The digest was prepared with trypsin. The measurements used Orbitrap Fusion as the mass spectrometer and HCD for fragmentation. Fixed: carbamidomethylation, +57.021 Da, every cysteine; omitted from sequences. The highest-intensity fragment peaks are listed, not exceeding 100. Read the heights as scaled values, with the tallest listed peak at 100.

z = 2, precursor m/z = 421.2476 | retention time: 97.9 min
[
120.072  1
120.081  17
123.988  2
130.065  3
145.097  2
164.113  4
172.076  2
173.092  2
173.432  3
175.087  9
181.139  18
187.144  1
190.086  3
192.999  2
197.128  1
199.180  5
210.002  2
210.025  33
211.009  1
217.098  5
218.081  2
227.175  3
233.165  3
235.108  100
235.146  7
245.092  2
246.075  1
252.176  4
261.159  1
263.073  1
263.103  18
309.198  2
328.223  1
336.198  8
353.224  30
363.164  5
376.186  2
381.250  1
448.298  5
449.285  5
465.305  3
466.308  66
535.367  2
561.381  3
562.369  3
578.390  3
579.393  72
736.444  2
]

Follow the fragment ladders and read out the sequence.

Precursor (2+) at m/z 421.2476: neutral mass 840.481 Da.

y ions, from the C-terminus, starting at water plus a proton (19.018):
y1 181.139: +162.121 = R(+6.02)
y2 252.176: +71.037 = A
y3 353.224: +101.048 = T
y4 466.308: +113.084 = L/I
y5 579.393: +113.085 = L/I
Delta (MH+ - last y): 262.09 = maybe D + F, or M + M; order not shown

b-ion series, N-terminus onward, starting at 1.007 (a proton):
b2 263.103: +262.096 = maybe D + F, or M + M; order not shown
b3 376.186: +113.083 = L/I

From these steps alone: [262.096]LLTAR[+6.0201]. L stands for leucine or isoleucine, which have the same mass.

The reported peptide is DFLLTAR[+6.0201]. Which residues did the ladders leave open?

262.096 = DF (calculated 262.095)
Total: 840.480 Da calculated, 840.481 Da from the precursor.

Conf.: 99%
Fragment assignments:
Imm-F 120.081
internal-TA-CO 145.097
y1-NH3 164.113
internal-TA 173.092
y1 181.139
internal-LL-CO 199.180
internal-LL 227.175
internal-FL-CO 233.165
a2 235.108
y2-NH3 235.146
b2-H2O 245.092
y2 252.176
internal-FL 261.159
b2 263.103
internal-LLT 328.223
y3-NH3 336.198
y3 353.224
b3 376.186
y4-H2O 448.298
y4-NH3 449.285
y4 466.308
y5-H2O 561.381
y5-NH3 562.369
y5 579.393